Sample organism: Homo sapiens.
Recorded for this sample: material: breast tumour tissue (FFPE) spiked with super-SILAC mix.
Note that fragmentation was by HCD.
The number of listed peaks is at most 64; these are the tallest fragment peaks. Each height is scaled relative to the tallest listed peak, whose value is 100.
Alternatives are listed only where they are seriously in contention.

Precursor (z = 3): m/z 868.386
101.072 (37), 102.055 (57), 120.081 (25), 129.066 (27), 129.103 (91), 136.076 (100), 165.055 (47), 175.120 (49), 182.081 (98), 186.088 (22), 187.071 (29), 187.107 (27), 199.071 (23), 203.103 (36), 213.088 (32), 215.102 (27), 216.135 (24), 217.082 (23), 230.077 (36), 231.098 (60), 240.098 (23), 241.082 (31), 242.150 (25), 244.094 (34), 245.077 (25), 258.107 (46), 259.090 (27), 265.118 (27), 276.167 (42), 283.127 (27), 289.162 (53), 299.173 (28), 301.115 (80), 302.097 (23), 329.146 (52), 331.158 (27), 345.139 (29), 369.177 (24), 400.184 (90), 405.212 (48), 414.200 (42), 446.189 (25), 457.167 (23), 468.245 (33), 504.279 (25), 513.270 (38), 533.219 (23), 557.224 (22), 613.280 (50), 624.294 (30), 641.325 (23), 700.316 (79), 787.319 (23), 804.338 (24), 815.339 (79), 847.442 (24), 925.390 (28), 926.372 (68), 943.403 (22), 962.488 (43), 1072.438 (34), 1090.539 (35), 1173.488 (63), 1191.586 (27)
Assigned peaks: y1 at 182.081, y2 at 283.127, y5 at 613.280, y6 at 700.316, y7 at 815.339, y8 at 943.403, y9 at 1072.438, y10 at 1173.488, b2 at 215.102, b3 at 329.146, b4 at 400.184, b5 at 513.270, b6 at 641.325, y2-H2O at 265.118, y8-H2O at 925.390, y8-NH3 at 926.372, b6-NH3 at 624.294, a2 at 187.107, int NAL at 299.173, int DNA at 301.115, int DSK at 331.158, int SQE at 345.139, int DNAL at 414.200, int DSKD at 446.189, imm(Q) at 101.072, imm(E) at 102.055, imm(Y) at 136.076
Top hit: VDNALQSGNSQESVTEQDSKDSTY with an M+1 precursor (about even, 50%); else VDNALQSGN[Deamidated]SQESVTEQDSKDSTY (less likely, 25%); else VDNALQSGNSQ[Deamidated]ESVTEQDSKDSTY (less likely, 15%)